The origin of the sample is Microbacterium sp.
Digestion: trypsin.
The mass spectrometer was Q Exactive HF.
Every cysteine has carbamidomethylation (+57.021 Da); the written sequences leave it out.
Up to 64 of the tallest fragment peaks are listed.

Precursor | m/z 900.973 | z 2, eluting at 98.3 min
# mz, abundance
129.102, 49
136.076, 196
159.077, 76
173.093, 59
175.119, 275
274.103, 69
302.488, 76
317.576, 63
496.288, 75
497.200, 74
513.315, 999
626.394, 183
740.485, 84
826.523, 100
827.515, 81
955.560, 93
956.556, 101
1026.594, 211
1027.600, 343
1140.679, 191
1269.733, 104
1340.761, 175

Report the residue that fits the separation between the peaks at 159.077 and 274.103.
It works out to 115.026, which fits aspartate (D) (residue mass 115.027).

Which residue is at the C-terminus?
The residue is arginine (R).

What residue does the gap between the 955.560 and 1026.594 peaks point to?
A gap of 71.034 fits alanine (A), residue mass 71.037.

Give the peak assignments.
  175.119 y1
  513.315 y4
  626.394 y5
  826.523 y7
  955.560 y8
  1026.594 y9
  159.077 b2
  274.103 b3
  496.288 y4-NH3
  173.093 internal-TA
  956.556 y8 M+1

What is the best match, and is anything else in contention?
* SADSTAELAESLIPQIR [very strong, 99%]

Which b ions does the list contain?
b2 and b3.

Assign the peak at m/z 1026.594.
Assignment for m/z 1026.594: y9, i.e. the last 9 residues (AESLIPQIR), charge 1+.

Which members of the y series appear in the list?
y1, y4, y5, y7, y8 and y9.